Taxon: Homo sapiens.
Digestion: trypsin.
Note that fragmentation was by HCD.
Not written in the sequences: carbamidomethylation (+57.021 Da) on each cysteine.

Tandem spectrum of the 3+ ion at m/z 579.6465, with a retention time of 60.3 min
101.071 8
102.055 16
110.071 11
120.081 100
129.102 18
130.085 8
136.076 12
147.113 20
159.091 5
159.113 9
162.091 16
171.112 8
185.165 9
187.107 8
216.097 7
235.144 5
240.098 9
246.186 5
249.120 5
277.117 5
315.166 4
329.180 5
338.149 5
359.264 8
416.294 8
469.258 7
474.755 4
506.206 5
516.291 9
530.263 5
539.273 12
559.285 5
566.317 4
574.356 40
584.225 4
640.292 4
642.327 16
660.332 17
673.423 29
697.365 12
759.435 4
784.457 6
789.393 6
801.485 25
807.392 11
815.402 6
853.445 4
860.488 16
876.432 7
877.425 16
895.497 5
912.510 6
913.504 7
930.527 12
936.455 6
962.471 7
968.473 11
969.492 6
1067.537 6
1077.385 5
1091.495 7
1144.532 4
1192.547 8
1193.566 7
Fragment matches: 147.113 -> y1 +K, 246.186 -> y2 +V, 359.264 -> y3 +L, 574.356 -> y5 +SQ, 673.423 -> y6 +V, 801.485 -> y7 +Q, 930.527 -> y8 +E, 171.112 -> b1 +(ac)-K, 559.285 -> b5, 660.332 -> b6 +T, 807.392 -> b7 +F, 936.455 -> b8 +E, 129.102 -> y1-H2O, 130.085 -> y1-NH3, 784.457 -> y7-NH3, 912.510 -> y8-H2O, 913.504 -> y8-NH3, 642.327 -> b6-H2O, 789.393 -> b7-H2O, 159.113 -> int(VS-CO), 187.107 -> int(VS), 216.097 -> int(SQ), 277.117 -> int(FE), 315.166 -> int(QVS), 329.180 -> int(SQL), 101.071 -> Imm-Q, 102.055 -> Imm-E, 120.081 -> Imm-F
Plausible peptides:
  (ac)-KFPSGTFEQVSQLVK (firm, 99%)
Modifications: acetylation on the N-terminus; Molecular formula: C80H125N19O24; Calculated mass: 1735.9145 Da; Explained intensity: 61%; Cleavages seen: 10 of 14; Protein: Vitamin D-binding protein (GC, P02774); Residues: 51-65; Order not fixed by the main ion series: F2-G5, S11-Q12